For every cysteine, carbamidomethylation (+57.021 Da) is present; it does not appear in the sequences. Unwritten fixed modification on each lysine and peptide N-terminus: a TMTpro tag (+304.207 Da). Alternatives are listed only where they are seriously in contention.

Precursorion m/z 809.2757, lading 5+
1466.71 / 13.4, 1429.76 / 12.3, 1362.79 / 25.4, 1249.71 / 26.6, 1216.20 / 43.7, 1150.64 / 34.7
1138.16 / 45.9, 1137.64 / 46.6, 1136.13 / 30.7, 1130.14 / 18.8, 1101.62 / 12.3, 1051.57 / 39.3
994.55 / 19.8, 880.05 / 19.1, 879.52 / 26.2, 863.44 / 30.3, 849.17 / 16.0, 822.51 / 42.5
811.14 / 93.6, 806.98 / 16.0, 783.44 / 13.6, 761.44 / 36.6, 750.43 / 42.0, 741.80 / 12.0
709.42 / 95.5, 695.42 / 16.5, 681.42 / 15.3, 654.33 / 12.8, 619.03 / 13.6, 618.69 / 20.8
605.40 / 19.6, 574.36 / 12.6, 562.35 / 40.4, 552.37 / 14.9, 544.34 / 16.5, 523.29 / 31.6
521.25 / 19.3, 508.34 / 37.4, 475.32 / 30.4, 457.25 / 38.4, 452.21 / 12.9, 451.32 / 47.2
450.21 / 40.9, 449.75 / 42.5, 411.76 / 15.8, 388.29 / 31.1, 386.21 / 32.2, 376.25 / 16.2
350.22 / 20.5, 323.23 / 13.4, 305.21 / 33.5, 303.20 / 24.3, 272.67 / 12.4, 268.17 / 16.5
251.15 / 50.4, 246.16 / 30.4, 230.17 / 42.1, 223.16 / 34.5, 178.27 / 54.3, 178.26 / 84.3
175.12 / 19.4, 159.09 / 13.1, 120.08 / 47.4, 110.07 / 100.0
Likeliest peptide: AVSFIGNGVVIHLPGLFEEAEKNEKK
How sure: 0.90
Chemical formula: C161[13C]28H305N37[15N]8O50
Explained intensity: 35%
Bonds covered: 9 of 25
Protein: Adenylosuccinate synthetase isozyme 1 (Adss1, P28650)
Location: 94-119
Species: Mus musculus
Measured neutral mass: 4041.342 Da
Order taken from the database: N7-L13, P14-E19, A20-K25
Fragment ions: 451.32 [y1+] | 880.05 [y7++] | 1216.20 [y13++] | 811.14 [y13+++] | 376.25 [b1+] | 475.32 [b2+] | 562.35 [b3+] | 709.42 [b4+] | 822.51 [b5+] | 879.52 [b6+] | 544.34 [b3-H2O+] | 681.42 [a4+] | 268.17 [int(LPG)] | 350.22 [int(VIH)] | 110.07 [immonium H] | 120.08 [immonium F] | 305.21 [intact tag]

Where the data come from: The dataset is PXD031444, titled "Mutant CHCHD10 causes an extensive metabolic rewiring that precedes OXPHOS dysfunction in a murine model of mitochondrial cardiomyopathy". The sample was prepared from Mus musculus. Experimental condition: material: heart. Enzyme: trypsin. The measurements used Orbitrap Fusion Lumos as the mass spectrometer and HCD for fragmentation.